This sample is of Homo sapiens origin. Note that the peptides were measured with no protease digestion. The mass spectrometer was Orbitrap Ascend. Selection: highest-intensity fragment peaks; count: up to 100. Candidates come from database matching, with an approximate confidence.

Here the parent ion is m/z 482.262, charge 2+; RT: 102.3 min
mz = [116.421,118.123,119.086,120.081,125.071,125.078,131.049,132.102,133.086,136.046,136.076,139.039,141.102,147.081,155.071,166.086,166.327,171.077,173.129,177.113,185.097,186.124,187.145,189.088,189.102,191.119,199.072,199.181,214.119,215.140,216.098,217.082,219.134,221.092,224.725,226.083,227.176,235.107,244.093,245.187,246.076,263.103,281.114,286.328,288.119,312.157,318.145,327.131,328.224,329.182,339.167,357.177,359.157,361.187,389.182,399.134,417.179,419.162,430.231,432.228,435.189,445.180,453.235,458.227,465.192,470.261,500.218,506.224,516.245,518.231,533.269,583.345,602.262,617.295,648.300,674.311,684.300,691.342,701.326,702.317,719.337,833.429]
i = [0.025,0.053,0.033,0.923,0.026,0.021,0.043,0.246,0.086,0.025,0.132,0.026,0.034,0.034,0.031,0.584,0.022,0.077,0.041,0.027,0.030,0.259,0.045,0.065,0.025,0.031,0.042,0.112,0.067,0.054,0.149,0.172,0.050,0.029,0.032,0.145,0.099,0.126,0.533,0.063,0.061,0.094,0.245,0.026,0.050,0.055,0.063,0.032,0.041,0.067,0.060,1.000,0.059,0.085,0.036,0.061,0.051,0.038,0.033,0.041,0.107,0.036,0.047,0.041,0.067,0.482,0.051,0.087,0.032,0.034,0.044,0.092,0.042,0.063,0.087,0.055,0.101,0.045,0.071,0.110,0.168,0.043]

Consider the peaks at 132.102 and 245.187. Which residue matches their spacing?
Peak-to-peak difference 113.085; matches leucine or isoleucine (L/I), residue mass 113.084.

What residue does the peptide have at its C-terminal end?
Leucine or isoleucine, L/I.

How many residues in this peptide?
A total of 9 residues.

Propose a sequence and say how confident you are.
NVFATDAIL (0.98)

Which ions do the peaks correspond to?
120.081: imm F | 132.102: y1 | 186.124: a2 | 214.119: b2 | 227.176: y2-18 | 245.187: y2 | 288.119: int(ATD) | 359.157: int(ATDA) | 361.187: b3 | 432.228: b4 | 435.189: int(FATD) | 516.245: b5-17 | 533.269: b5 | 648.300: b6 | 691.342: a7 | 701.326: b7-18 | 702.317: b7-17 | 719.337: b7

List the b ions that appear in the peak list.
b2, b3, b4, b5, b6 and b7.

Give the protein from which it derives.
Eukaryotic translation initiation factor 3 subunit D (EIF3D, O15371), residues 244 to 252.

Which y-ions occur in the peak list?
y1 and y2.